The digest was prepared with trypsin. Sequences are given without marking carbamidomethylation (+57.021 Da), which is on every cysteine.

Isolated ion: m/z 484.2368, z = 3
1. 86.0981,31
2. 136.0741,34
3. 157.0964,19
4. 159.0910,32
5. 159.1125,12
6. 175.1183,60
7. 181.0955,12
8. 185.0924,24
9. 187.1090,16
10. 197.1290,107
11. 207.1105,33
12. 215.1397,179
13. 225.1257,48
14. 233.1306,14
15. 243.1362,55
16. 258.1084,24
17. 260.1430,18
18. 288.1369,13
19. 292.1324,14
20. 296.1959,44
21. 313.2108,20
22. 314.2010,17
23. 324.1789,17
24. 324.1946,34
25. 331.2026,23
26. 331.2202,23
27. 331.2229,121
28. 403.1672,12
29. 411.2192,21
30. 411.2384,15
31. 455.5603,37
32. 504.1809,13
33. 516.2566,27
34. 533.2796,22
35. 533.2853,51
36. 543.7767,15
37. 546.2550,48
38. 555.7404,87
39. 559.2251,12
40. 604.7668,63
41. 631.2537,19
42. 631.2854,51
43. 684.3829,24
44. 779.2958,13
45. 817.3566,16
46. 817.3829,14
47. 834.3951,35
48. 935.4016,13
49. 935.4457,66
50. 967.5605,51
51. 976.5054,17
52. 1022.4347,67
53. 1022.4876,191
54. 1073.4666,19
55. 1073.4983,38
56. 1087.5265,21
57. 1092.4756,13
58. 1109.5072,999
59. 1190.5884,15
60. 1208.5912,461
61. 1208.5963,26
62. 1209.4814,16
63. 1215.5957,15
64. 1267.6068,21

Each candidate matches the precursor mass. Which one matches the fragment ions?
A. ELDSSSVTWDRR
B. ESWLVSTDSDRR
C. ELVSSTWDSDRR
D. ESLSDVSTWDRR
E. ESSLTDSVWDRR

ELVSSTWDSDRR, option C. The b and y ion matches total 5 for A, 6 for B, 11 for C, 3 for D and 2 for E.

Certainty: confident
What each peak is:
175.12: y1+
331.22: y2+
533.28: y4+
834.40: y6+
935.45: y7+
1022.49: y8+
1109.51: y9+
1208.59: y10+
604.77: y10++
243.14: b2+
516.26: b5+
313.21: y2-H2O+
631.29: y5-NH3+
817.36: y6-NH3+
1092.48: y9-NH3+
546.26: y9-H2O++
1190.59: y10-H2O+
225.13: b2-H2O+
324.19: b3-H2O+
411.22: b4-H2O+
215.14: a2+
314.20: a3+
159.11: internal VS-CO
187.11: internal VS
260.14: internal TW-CO
288.14: internal TW
403.17: internal TWD
504.18: internal WDSD
86.10: immonium L/I
159.09: immonium W